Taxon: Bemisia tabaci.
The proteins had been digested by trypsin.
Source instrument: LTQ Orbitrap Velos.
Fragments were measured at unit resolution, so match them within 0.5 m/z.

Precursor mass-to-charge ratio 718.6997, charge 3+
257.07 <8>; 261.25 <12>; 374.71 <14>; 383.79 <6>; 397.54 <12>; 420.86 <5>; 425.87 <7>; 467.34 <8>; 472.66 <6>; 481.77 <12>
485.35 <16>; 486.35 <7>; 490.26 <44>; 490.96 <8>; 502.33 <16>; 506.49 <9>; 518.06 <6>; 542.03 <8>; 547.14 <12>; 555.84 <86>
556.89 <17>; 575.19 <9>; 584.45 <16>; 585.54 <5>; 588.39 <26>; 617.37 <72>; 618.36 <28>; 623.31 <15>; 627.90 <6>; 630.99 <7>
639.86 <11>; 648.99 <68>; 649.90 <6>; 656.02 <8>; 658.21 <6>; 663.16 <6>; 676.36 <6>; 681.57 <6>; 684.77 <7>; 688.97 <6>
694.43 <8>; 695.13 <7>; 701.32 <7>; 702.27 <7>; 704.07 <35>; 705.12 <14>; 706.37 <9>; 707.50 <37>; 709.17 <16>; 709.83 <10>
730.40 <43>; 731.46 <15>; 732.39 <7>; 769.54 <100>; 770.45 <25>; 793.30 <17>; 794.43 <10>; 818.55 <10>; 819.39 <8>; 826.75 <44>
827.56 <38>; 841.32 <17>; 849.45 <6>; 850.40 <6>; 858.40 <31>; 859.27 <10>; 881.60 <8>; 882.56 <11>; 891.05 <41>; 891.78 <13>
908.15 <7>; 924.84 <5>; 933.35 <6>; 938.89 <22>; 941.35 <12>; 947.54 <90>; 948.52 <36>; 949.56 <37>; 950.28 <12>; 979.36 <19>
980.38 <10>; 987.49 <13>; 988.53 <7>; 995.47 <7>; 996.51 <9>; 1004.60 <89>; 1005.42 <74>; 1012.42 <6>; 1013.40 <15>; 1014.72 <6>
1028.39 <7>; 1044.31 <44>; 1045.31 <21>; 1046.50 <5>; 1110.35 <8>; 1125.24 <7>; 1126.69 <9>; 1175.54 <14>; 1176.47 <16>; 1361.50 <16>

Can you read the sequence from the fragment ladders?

Precursor m/z = 718.6997, charge = 3+, neutral mass = 2153.077 Da.

y series, C-terminal residue first, counted from water plus a proton (19.018):
y2 261.25: +242.23 = a gap that may be E + L/I, or K/Q + N (this step gives no order)
y4 502.33: +241.08 = a gap that may be K/Q + L/I (this step gives no order)
y5 617.37: +115.04 = D
y6 730.40: +113.03 = L/I
y7 858.40: +128.00 = K/Q
y8 987.49: +129.09 = E
y9 1044.31: +56.82 = G
y10 1175.54: +131.23 = M
y? 1361.50: +185.96 = a gap that may be W, or A + D, or E + G, or S + V (this step gives no order)
The last y ion falls 792.58 short of MH+, which corresponds to a gap, left open

b fragments, read from the N-terminus, starting with one proton (1.007):
b2 257.07: +256.06 = possibly K/Q + K/Q
b? 623.31: +366.24 = a gap, left open
b? 694.43: +71.12 = A
b? 793.30: +98.87 = V
b? 850.40: +57.10 = G
b? 979.36: +128.96 = E
b? 1110.35: +130.99 = M

The steps fix {256.06}{366.24}AVGEMGE(K/Q)LD{241.08}{242.23}, where a mass stands for residues that they leave open. Mass does not tell L from I, so L stands for either.

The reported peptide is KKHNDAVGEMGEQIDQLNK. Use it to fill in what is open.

256.06: KK, 256.190 by calculation
366.24: HND, 366.129 by calculation
241.08: QL, 241.143 by calculation
242.23: NK, 242.138 by calculation
The peptide's calculated mass is 2153.054 Da.

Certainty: very likely, 90%
Identified fragments:
  261.25 y2
  502.33 y4
  617.37 y5
  730.40 y6
  858.40 y7
  987.49 y8
  1044.31 y9
  1175.54 y10
  588.39 y10²⁺
  1361.50 y12
  681.57 y12²⁺
  949.56 y17²⁺
  1013.40 y18²⁺
  257.07 b2
  623.31 b5
  694.43 b6
  793.30 b7
  850.40 b8
  425.87 b8²⁺
  979.36 b9
  490.26 b9²⁺
  1110.35 b10
  555.84 b10²⁺
  584.45 b11²⁺
  648.99 b12²⁺
  769.54 b14²⁺
  826.75 b15²⁺
  891.05 b16²⁺
  947.54 b17²⁺
  1004.60 b18²⁺
  841.32 y7-NH3
  575.19 b11-H2O²⁺
  639.86 b12-H2O²⁺
  995.47 b18-H2O²⁺
  618.36 y5 iso1
  731.46 y6 iso1
  794.43 b7 iso1
  859.27 y7 iso1
  980.38 b9 iso1
  988.53 y8 iso1
  1045.31 y9 iso1